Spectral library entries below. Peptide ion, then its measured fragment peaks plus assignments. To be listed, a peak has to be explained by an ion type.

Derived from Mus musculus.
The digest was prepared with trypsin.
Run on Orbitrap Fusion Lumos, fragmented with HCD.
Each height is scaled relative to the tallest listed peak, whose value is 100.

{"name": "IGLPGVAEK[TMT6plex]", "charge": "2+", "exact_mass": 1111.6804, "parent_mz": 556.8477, "peaks": [[143.118, 3, "a2"], [155.081, 43, "int. PG"], [171.113, 9, "b2"], [230.170, 32, "tag ion"], [254.150, 24, "int. PGV"], [268.166, 3, "int. GLP"], [325.187, 8, "int. GLPG"], [376.276, 49, "y1"], [406.248, 3, "y6-H2O++"], [415.253, 30, "y6++"], [438.276, 2, "b5"], [454.230, 2, "int. PGVAE"], [487.308, 5, "y2-H2O"], [505.318, 46, "y2"], [576.355, 100, "y3"], [675.423, 24, "y4"], [714.436, 2, "y5-H2O"], [732.445, 72, "y5"], [829.498, 48, "y6"], [999.603, 2, "y8"]]}
Match confidence: high

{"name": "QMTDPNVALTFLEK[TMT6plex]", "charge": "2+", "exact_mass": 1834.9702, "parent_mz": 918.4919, "peaks": [[120.081, 23, "Imm-F"], [184.108, 23, "int. PN-CO"], [185.092, 7, "int. DP-CO"], [199.071, 6, "int. TD-H2O"], [212.103, 61, "int. PN"], [213.087, 8, "int. DP"], [217.082, 12, "int. TD"], [230.170, 77, "tag ion"], [232.111, 14, "a2"], [242.096, 12, "b2-H2O"], [243.079, 14, "b2-NH3"], [260.106, 10, "b2"], [311.171, 35, "int. PNV"], [327.130, 8, "int. DPN"], [343.144, 10, "b3-H2O"], [344.127, 9, "b3-NH3"], [361.154, 7, "b3"], [376.276, 100, "y1"], [382.209, 13, "int. PNVA"], [458.170, 32, "b4-H2O"], [459.153, 6, "b4-NH3"], [505.318, 47, "y2"], [618.402, 45, "y3"], [765.471, 50, "y4"], [866.518, 60, "y5"], [867.521, 61, "y5 isotope"], [979.602, 38, "y6"], [980.605, 39, "y6 isotope"], [1050.639, 52, "y7"], [1051.643, 65, "y7 isotope"], [1149.707, 8, "y8"], [1360.804, 20, "y10"]]}
Match confidence: high

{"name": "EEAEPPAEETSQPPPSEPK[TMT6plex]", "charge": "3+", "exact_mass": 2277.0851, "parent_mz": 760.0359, "peaks": [[167.118, 5, "int. PP-CO"], [169.097, 3, "int. PA"], [185.092, 3, "int. PS"], [195.113, 8, "int. PP"], [201.087, 11, "int. EA"], [227.103, 4, "int. EP"], [230.170, 8, "tag ion"], [231.097, 8, "a2"], [237.168, 3, "y2++"], [241.082, 9, "b2-H2O"], [259.093, 10, "b2"], [266.150, 11, "int. PPA"], [296.124, 5, "int. PSE-H2O"], [298.140, 11, "int. AEP"], [312.119, 10, "b3-H2O"], [314.135, 5, "int. PSE"], [330.130, 6, "b3"], [376.276, 8, "y1"], [393.732, 20, "y5++"], [395.193, 24, "int. AEPP"], [411.188, 9, "int. PPSE"], [427.183, 7, "int. EAEP"], [433.253, 4, "y6-H2O++"], [442.258, 99, "y6++"], [459.173, 3, "b4"], [473.329, 100, "y2"], [490.785, 44, "y7++"], [508.241, 7, "int. PPPSE"], [524.236, 24, "int. PPAEE"], [528.230, 3, "int. PAEET"], [584.361, 6, "y3-H2O"], [602.372, 10, "y3"], [625.283, 13, "int. PPAEET"], [671.393, 3, "y4-H2O"], [689.404, 25, "y4"], [724.315, 7, "b7"], [768.445, 4, "y5-H2O"], [786.456, 81, "y5"], [853.357, 7, "b8"], [865.498, 3, "y6-H2O"], [883.509, 63, "y6"], [910.467, 4, "y15++"], [980.561, 46, "y7"], [982.400, 5, "b9"], [1298.538, 4, "b12"]]}
Match confidence: high

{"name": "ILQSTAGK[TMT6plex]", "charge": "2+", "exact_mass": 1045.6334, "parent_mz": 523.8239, "peaks": [[145.097, 2, "int. TA-CO"], [173.092, 1, "int. TA"], [188.103, 3, "int. QS-CO"], [198.088, 8, "int. QS-H2O"], [199.181, 33, "a2"], [216.098, 7, "int. QS"], [227.176, 13, "b2"], [230.171, 15, "tag ion"], [242.150, 11, "int. LQ"], [294.190, 2, "y4-H2O++"], [299.136, 5, "int. QST-H2O"], [311.172, 3, "int. LQS-H2O"], [317.146, 1, "int. QST"], [329.183, 2, "int. LQS"], [355.235, 5, "b3"], [376.277, 17, "y1"], [401.736, 19, "y6-H2O++"], [424.257, 1, "b4-H2O"], [433.298, 100, "y2"], [504.336, 74, "y3"], [587.373, 3, "y4-H2O"], [605.383, 51, "y4"], [674.405, 6, "y5-H2O"], [692.415, 82, "y5"], [802.464, 4, "y6-H2O"], [803.448, 14, "y6-NH3"], [820.474, 14, "y6"], [933.559, 1, "y7"]]}
Match confidence: high